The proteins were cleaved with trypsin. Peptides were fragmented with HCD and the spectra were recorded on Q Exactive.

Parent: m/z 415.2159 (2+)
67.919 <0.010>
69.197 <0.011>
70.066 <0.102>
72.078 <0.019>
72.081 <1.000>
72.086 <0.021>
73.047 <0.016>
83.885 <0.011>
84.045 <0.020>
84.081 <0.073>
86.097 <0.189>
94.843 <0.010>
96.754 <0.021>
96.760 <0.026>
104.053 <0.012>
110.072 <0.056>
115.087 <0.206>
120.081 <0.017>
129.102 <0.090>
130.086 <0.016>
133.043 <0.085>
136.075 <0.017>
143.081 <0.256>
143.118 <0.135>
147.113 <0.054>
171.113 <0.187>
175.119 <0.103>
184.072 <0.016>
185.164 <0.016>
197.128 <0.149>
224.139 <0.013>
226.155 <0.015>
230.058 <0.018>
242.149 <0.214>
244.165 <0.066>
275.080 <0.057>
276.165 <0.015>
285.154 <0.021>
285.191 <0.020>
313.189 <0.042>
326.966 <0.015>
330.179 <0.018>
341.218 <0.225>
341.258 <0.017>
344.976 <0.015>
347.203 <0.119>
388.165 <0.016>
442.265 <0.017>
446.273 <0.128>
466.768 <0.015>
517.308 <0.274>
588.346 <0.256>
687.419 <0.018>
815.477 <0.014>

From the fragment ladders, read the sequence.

A precursor at m/z 415.2159 with charge 2+ means a neutral mass of 828.417 Da.

Take water plus a proton (19.018) as the start and read the y series from the C-terminus:
y1 147.113: +128.095 = K
y2 244.165: +97.052 = P
y3 341.218: +97.053 = P
y4 442.265: +101.047 = T
Difference between MH+ and the last y ion: 387.16 = residues not identified by this step

We read the b series from the N-terminus, starting from a proton (1.007):
b2 275.080: +274.073 = maybe C(+57.02) + N; order not shown
b3 388.165: +113.085 = L/I

Sequence with mass gaps: (274.073 Da)LTPPK. Read L as L or I.

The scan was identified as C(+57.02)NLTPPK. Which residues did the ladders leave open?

274.073: C(+57.02)N, 274.074 by calculation
Calculated mass 828.416 Da; observed 828.417 Da.

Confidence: 0.99
Peak identities: 147.113 y1, 244.165 y2, 341.218 y3, 442.265 y4, 275.080 b2, 388.165 b3, 129.102 y1-18, 130.086 y1-17, 226.155 y2-18, 133.043 a1, 70.066 immonium P, 84.081 immonium K-17, 86.097 immonium L/I